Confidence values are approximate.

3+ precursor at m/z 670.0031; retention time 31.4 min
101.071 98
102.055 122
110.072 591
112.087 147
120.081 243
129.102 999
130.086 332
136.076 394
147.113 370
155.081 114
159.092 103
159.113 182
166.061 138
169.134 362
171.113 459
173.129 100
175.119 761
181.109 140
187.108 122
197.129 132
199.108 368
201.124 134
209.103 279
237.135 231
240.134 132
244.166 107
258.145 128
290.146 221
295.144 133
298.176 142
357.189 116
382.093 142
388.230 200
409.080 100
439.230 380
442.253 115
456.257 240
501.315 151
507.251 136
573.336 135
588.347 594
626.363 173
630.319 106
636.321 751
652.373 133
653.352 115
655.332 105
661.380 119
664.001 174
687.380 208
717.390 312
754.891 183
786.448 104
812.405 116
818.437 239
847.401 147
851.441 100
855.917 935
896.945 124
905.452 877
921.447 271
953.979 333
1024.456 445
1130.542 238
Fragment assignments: y1 +R (175.119), y3 +VN (388.230), y4 +L (501.315), y5 +S (588.347), y6 +E (717.390), y7 +T (818.437), y8 +C (921.447), y9 +C (1024.456), y13++ (754.891), y14++ +D (812.405), y15++ +S (855.917), y16++ +V (905.452), y17++ +P (953.979), y17+++ (636.321), b2 +TP (199.108), b3 +V (298.176), y15-NH3++ (847.401), y16-NH3++ (896.945), a2 (171.113), precursor-H2O+++ (664.001), int. VS-CO (159.113), int. PV-CO (169.134), int. VT-CO (173.129), int. VS (187.108), int. PV (197.129), int. VT (201.124), immonium E (102.055), immonium R-NH3 (112.087)
Match: TPVSDRVTKCCTESLVNR
Match confidence: firm
Also possible: -
Modifications: none; Elemental formula: C81H142N26O29S2; Precursor mass error: -0.1 ppm; Intensity explained: 54%; Cleavages seen: 13 of 17; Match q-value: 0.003; Taxon: Homo sapiens; Neutral mass: 2006.987 Da

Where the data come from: Species listed for the study: Homo sapiens and Mycobacterium tuberculosis H37Rv. Recorded for this sample: material: exhaled breath condensate; extract: total protein, trypsin digest. Proteolysis was carried out with trypsin. The instrument used was Q Exactive HF-X.